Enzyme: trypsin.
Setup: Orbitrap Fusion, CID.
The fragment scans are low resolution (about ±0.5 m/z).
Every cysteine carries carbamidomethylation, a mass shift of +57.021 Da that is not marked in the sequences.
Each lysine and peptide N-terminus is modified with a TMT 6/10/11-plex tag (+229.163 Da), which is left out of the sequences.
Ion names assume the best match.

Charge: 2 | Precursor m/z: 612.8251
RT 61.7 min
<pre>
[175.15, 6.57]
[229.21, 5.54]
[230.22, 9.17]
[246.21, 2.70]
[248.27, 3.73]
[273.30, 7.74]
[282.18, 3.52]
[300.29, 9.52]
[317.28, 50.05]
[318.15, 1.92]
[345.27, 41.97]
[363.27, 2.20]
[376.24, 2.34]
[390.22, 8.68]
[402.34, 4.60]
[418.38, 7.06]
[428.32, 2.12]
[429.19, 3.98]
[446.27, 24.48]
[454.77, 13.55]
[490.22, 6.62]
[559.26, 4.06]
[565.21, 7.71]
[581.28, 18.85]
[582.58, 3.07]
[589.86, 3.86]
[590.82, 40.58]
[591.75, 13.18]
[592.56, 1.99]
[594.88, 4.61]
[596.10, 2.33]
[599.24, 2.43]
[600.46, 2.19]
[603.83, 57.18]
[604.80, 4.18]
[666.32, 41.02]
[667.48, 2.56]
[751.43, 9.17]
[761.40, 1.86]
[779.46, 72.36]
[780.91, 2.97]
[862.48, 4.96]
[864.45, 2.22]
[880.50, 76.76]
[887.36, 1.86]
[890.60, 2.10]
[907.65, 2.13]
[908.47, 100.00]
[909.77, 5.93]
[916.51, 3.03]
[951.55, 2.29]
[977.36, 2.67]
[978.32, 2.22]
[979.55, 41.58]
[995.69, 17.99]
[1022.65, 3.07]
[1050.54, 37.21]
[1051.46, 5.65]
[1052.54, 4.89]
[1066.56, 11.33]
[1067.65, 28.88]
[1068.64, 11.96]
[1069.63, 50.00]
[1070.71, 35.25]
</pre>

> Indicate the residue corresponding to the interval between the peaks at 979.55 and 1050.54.
Gap: 70.99 | Match: alanine (A) | Residue mass: 71.04

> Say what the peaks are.
175.15 y1 | 246.21 y2 | 559.26 y5 | 779.46 y7 | 390.22 y7^2 | 880.50 y8 | 345.27 b1 | 666.32 b4 | 908.47 b6 | 979.55 b7 | 1050.54 b8 | 229.21 y2-NH3 | 862.48 y8-H2O | 890.60 b6-H2O | 418.38 a2 | 581.28 a3 | 751.43 a5 | 951.55 a7 | 1022.65 a8 | 317.28 y3 or a1 | 446.27 b2 or y4 | 603.83 prec-H2O^2 | 667.48 b4+i | 1051.46 b8+i

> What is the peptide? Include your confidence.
{"DTYGIEAAR": 0.99}